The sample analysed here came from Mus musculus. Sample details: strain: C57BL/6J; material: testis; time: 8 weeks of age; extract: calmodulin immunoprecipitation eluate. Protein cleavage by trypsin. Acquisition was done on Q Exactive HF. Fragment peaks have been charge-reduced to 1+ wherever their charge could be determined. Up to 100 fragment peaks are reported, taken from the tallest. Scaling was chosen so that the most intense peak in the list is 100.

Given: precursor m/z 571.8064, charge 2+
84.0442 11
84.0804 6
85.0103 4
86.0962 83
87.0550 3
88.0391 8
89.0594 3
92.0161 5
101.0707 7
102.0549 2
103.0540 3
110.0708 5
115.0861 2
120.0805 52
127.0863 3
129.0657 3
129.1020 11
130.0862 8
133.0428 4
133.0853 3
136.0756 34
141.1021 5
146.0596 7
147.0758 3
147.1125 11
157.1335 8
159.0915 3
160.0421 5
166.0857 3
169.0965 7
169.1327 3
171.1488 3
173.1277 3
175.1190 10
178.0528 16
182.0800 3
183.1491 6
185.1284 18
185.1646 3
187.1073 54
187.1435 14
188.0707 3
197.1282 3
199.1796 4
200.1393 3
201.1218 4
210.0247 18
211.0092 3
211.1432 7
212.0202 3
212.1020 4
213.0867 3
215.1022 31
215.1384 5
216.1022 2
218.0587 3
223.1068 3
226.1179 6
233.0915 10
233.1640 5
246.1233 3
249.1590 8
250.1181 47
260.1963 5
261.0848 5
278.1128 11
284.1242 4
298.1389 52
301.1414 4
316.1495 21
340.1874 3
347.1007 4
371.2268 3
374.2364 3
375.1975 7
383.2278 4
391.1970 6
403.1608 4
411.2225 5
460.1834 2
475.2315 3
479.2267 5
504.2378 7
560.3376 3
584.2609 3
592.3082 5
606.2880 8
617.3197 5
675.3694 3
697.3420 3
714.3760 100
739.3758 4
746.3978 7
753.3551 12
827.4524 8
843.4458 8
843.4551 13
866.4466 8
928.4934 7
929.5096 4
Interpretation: DVTLPLEAER, probability 0.99
Modifications: none | Chemical formula: C49H83N13O18 | Calculated mass: 1141.5979 Da | Error: +0.3 ppm | Share of listed intensity explained: 47% | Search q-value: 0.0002 | From protein: Microtubule-associated protein 4 (Map4, P27546)
Explained peaks:
y6	714.3760
imm(L/I)	86.0962
a2	187.1073
b3-18	298.1389
b2	215.1022
b3	316.1495
int. TL-28	187.1435
imm(E-18)	84.0442
y1	175.1190
a1	88.0391
y7	827.4524
int. LP	211.1432
y8	928.4934
y4	504.2378
y3	375.1975
int. LP-28	183.1491
int. TL	215.1384
y5	617.3197
b4-18	411.2225
int. VT	201.1218
int. PLE	340.1874
int. TL-18	197.1282
int. VT-28	173.1277
y6-17	697.3420
imm(E)	102.0549